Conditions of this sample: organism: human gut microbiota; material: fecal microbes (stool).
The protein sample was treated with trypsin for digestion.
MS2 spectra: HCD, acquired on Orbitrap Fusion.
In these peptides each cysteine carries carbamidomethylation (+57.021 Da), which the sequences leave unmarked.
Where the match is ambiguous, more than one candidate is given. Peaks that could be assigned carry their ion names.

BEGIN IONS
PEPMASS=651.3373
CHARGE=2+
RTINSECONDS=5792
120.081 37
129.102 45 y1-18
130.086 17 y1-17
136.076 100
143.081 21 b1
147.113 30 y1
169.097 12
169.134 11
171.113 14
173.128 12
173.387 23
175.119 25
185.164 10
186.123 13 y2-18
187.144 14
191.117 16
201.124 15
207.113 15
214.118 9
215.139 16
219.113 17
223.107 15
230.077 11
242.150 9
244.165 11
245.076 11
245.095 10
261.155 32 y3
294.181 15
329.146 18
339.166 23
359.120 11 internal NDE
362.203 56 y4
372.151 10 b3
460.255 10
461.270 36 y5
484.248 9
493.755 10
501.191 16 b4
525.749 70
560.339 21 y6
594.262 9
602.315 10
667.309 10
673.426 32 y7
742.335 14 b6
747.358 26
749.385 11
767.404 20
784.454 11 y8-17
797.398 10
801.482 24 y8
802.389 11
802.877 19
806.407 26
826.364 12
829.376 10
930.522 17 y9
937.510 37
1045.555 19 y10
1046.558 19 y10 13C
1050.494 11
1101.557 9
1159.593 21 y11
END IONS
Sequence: [Carbamyl]-VNDEQLVVTGGK (confidence 90%)
Modifications: carbamylation on the N-terminus; Mass error: -1.7 ppm; Share of listed intensity explained: 37%; Residues whose order the peaks leave open: none